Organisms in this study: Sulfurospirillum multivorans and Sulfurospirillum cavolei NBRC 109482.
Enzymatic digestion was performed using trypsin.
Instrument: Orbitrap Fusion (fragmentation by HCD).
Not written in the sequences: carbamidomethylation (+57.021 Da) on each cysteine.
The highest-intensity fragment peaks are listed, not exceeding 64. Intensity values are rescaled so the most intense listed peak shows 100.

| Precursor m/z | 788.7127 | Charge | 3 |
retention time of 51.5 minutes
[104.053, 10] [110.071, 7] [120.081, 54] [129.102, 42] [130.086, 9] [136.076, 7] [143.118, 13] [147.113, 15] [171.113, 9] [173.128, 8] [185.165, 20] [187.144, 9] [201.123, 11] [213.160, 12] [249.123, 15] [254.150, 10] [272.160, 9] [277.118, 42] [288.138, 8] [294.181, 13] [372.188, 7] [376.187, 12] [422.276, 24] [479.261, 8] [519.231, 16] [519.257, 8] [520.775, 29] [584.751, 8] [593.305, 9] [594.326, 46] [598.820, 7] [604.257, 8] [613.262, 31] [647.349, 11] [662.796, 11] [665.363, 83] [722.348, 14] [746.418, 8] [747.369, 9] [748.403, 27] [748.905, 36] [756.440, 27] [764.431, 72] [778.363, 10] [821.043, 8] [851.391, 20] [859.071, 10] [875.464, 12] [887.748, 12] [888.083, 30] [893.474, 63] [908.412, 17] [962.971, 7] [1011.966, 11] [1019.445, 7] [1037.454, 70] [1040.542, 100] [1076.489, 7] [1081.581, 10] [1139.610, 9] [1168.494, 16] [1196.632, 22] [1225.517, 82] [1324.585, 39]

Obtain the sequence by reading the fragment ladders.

The precursor is at m/z 788.7127, its charge is 3+, and its neutral mass is 2363.116 Da.

y series, reading in from the C-terminus, initial value water plus a proton (19.018):
y1 147.113: +128.095 = K
y2 294.181: +147.068 = F
y3 422.276: +128.095 = K
y5 594.326: +172.050 = a gap (could be D + G, in either order)
y6 665.363: +71.037 = A
y7 764.431: +99.068 = V
y8 893.474: +129.043 = E
y9 1040.542: +147.068 = F
y10 1139.610: +99.068 = V
y11 1196.632: +57.022 = G
Gap between the last y ion and the whole peptide (MH+): 1167.49 = an open gap

From the N-terminus, the b series, with one proton (1.007) as its origin:
b2 213.160: +212.153 = a gap (could be L/I + V, in either order)
b4 479.261: +266.101 = a gap (could be E + H, in either order)
b5 593.305: +114.044 = N
b6 722.348: +129.043 = E
b7 851.391: +129.043 = E
b8 908.412: +57.021 = G
b9 1037.454: +129.042 = E
b10 1168.494: +131.040 = M
b11 1225.517: +57.023 = G
b12 1324.585: +99.068 = V

That gives <gap 212.153><gap 266.101>NEEGEMGVFEVA<gap 172.050>KFK; these steps do not settle the rest.

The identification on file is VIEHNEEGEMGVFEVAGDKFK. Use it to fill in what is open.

Gap 212.153 -> VI (212.152)
Gap 266.101 -> EH (266.102)
Gap 172.050 -> GD (172.048)
Its calculated mass is 2363.110 Da, and the precursor gives 2363.116.

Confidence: 0.99
Fragment annotation:
104.05	imm(M)
110.07	imm(H)
120.08	imm(F)
129.10	y1-H2O
130.09	y1-NH3
143.12	int(VA-CO)
147.11	y1
171.11	int(VA)
185.17	a2
213.16	b2
249.12	int(FE-CO)
277.12	int(FE)
288.14	int(MGV)
294.18	y2
372.19	int(AGDK)
376.19	int(VFE)
422.28	y3
479.26	b4
519.23	b9(2+)
520.78	y9(2+)
584.75	b10(2+)
593.31	b5
594.33	y5
598.82	y11(2+)
604.26	b11-H2O(2+)
613.26	b11(2+)
647.35	y6-H2O
662.80	b12(2+)
665.36	y6
722.35	b6
746.42	y7-H2O
764.43	y7
851.39	b7
875.46	y8-H2O
893.47	y8
908.41	b8
1011.97	y18(2+)
1019.45	b9-H2O
1037.45	b9
1040.54	y9
1076.49	y19(2+)
1139.61	y10
1168.49	b10
1196.63	y11
1225.52	b11
1324.59	b12